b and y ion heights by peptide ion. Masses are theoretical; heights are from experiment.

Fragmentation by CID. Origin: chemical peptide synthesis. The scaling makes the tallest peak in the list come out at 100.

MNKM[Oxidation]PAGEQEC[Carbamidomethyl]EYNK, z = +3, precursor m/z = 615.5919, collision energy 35
187.596 / 3.3 (b3 2+); 246.091 / 6.7 (b2); 261.156 / 10.0 (y2); 309.641 / 1.7 (b5 2+); 345.159 / 13.3 (b6 2+);
357.150 / 10.0 (y5 2+); 373.670 / 3.3 (b7 2+); 374.186 / 11.7 (b3); 421.671 / 3.3 (y6 2+); 424.219 / 16.7 (y3);
438.191 / 10.0 (b8 2+); 485.700 / 36.7 (y7 2+); 502.220 / 21.7 (b9 2+); 521.221 / 46.7 (b4); 550.222 / 21.7 (y8 2+);
553.262 / 30.0 (y4); 566.742 / 35.0 (b10 2+); 578.732 / 40.0 (y9 2+); 646.757 / 6.7 (b11 2+); 662.777 / 56.7 (y11 2+);
689.311 / 16.7 (b6); 711.278 / 13.3 (b12 2+); 713.292 / 58.3 (y5); 736.295 / 25.0 (y12 2+); 746.332 / 6.7 (b7);
792.810 / 21.7 (b13 2+); 800.343 / 100.0 (y13 2+); 842.335 / 56.7 (y6); 849.831 / 21.7 (b14 2+); 857.364 / 68.3 (y14 2+);
875.375 / 15.0 (b8); 970.393 / 23.3 (y7); 1003.434 / 3.3 (b9); 1099.436 / 3.3 (y8); 1132.476 / 3.3 (b10);
1156.458 / 16.7 (y9); 1324.547 / 3.3 (y11)

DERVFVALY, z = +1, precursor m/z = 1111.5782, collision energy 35
401.178 / 1.0 (b3); 647.315 / 1.0 (b5); 746.383 / 2.0 (b6); 817.420 / 6.0 (b7); 867.509 / 16.0 (y7);
930.504 / 18.0 (b8); 996.551 / 100.0 (y8)

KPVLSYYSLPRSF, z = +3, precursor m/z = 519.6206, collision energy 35
166.086 / 1.0 (y1); 253.640 / 7.0 (y4 2+); 310.182 / 3.0 (y5 2+); 325.223 / 1.0 (b3); 353.698 / 3.0 (y6 2+);
426.237 / 6.0 (b7 2+); 435.229 / 3.0 (y7 2+); 438.307 / 4.0 (b4); 469.753 / 5.0 (b8 2+); 506.272 / 100.0 (y4);
525.340 / 1.0 (b5); 526.295 / 22.0 (b9 2+); 560.277 / 1.0 (y9 2+); 619.356 / 5.0 (y5); 688.403 / 8.0 (b6);
696.388 / 7.0 (b12 2+); 706.388 / 15.0 (y6); 851.466 / 5.0 (b7); 938.498 / 5.0 (b8); 1051.582 / 2.0 (b9)

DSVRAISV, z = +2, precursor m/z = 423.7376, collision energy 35
203.066 / 4.0 (b2); 205.118 / 63.0 (y2); 302.135 / 2.0 (b3); 318.202 / 3.0 (y3); 321.682 / 3.0 (b6 2+);
365.198 / 13.0 (b7 2+); 389.239 / 2.0 (y4); 458.236 / 4.0 (b4); 529.273 / 4.0 (b5); 545.341 / 11.0 (y5);
642.357 / 100.0 (b6); 644.409 / 10.0 (y6); 729.389 / 27.0 (b7)

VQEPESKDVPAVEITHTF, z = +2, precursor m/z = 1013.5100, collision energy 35
357.177 / 5.0 (b3); 404.193 / 9.0 (y3); 505.241 / 11.0 (y4); 506.751 / 2.0 (b9 2+); 557.301 / 4.0 (y10 2+);
583.272 / 5.0 (b5); 618.325 / 11.0 (y5); 640.330 / 3.0 (b12 2+); 670.304 / 4.0 (b6); 678.862 / 1.0 (y12 2+);
704.851 / 7.0 (b13 2+); 722.378 / 5.0 (y13 2+); 747.367 / 27.0 (y6); 761.393 / 1.0 (b14 2+); 786.899 / 4.0 (y14 2+);
798.399 / 9.0 (b7); 811.917 / 7.0 (b15 2+); 835.425 / 82.0 (y15 2+); 846.436 / 6.0 (y7); 880.447 / 26.0 (b16 2+);
899.947 / 21.0 (y16 2+); 913.426 / 31.0 (b8); 917.473 / 15.0 (y8); 930.971 / 100.0 (b17 2+); 963.976 / 4.0 (y17 2+);
1014.525 / 4.0 (y9); 1109.547 / 2.0 (b10); 1113.594 / 25.0 (y10); 1180.584 / 8.0 (b11); 1228.621 / 26.0 (y11);
1279.653 / 33.0 (b12); 1356.716 / 7.0 (y12); 1408.695 / 20.0 (b13); 1443.748 / 16.0 (y13); 1521.780 / 26.0 (b14);
1572.790 / 1.0 (y14); 1622.827 / 27.0 (b15); 1669.843 / 17.0 (y15); 1798.886 / 3.0 (y16)

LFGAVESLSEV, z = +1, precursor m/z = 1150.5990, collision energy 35
389.218 / 2.0 (b4); 488.287 / 5.0 (b5); 534.277 / 2.0 (y5); 617.329 / 20.0 (b6); 663.320 / 13.0 (y6);
704.361 / 22.0 (b7); 762.388 / 5.0 (y7); 817.445 / 74.0 (b8); 833.425 / 5.0 (y8); 890.447 / 8.0 (y9);
904.477 / 28.0 (b9); 1033.520 / 100.0 (b10); 1037.515 / 1.0 (y10)

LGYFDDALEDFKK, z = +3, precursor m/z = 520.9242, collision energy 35
171.113 / 5.0 (b2); 334.176 / 3.0 (b3); 422.276 / 1.0 (y3); 425.737 / 3.0 (y7 2+); 483.251 / 3.0 (y8 2+);
537.303 / 1.0 (y4); 540.764 / 6.0 (y9 2+); 614.298 / 17.0 (y10 2+); 666.346 / 3.0 (y5); 695.830 / 88.0 (y11 2+);
711.298 / 1.0 (b6); 724.341 / 100.0 (y12 2+); 782.336 / 2.0 (b7)